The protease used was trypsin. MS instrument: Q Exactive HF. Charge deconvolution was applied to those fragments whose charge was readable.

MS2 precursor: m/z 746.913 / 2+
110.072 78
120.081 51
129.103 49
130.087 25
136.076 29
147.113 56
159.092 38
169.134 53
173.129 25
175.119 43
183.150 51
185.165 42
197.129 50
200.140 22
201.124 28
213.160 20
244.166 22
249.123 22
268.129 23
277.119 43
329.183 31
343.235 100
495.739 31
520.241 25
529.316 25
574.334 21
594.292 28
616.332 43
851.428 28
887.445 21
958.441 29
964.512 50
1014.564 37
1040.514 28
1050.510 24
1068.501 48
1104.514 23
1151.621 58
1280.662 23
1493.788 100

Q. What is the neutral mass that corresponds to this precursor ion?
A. (m/z − 1.00728) × 2 = 1491.811 Da.

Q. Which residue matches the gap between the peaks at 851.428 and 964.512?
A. A gap of 113.084 fits leucine or isoleucine (L/I), residue mass 113.084.

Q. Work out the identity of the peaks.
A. y1 +K at 147.113, y3 +PV at 343.235, y4 +W at 529.316, y9 at 1014.564, y10 +H at 1151.621, y11 +E at 1280.662, b2 +LV at 213.160, b5 +EHD at 594.292, b8 +ISG at 851.428, b9 +I at 964.512, y1-H2O at 129.103, y1-NH3 at 130.087, a2 at 185.165, H immonium at 110.072, W immonium at 159.092

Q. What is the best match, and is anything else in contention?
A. LVEHDISGIWPVK (99%)

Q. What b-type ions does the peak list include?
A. b2, b5, b8 and b9.

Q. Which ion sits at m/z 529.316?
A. mz=529.316; ion=y4; description=the last 4 residues (WPVK), charge 1+

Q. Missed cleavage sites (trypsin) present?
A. None were missed.

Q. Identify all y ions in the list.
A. y1, y3, y4, y9, y10 and y11.